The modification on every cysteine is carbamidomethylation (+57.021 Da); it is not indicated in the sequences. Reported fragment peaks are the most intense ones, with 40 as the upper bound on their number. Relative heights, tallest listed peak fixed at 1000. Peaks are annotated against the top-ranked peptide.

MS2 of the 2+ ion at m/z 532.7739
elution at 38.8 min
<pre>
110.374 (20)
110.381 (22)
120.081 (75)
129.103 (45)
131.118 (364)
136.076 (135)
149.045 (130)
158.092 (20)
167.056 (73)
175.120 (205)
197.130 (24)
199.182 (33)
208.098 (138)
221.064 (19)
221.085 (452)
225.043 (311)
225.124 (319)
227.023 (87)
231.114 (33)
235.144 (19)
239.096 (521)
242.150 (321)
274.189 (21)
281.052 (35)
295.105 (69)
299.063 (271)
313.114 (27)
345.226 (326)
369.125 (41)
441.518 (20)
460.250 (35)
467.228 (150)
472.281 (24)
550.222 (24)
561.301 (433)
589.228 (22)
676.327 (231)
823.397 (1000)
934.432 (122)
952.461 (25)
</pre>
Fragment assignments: 175.120 = y1 +R; 274.189 = y2 +V; 345.226 = y3 +A; 460.250 = y4 +D; 561.301 = y5 +T; 676.327 = y6 +D; 823.397 = y7 +F; 242.150 = b2 +LQ; 158.092 = y1-NH3; 934.432 = y8-NH3; 467.228 = y8-H2O 2+; 225.124 = b2-NH3; 120.081 = Imm-F
Best candidate: LQFDTDAVR (99%)
Theoretical neutral mass: 1063.5298 Da | Backbone bonds with an ion: 7 of 8 | Protein match: Polyphosphoinositide phosphatase (FIG4, Q92562) | Location: 520-528 | Order taken from the database: L1-Q2

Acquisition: The sample was prepared from Homo sapiens. Fragmentation type: HCD.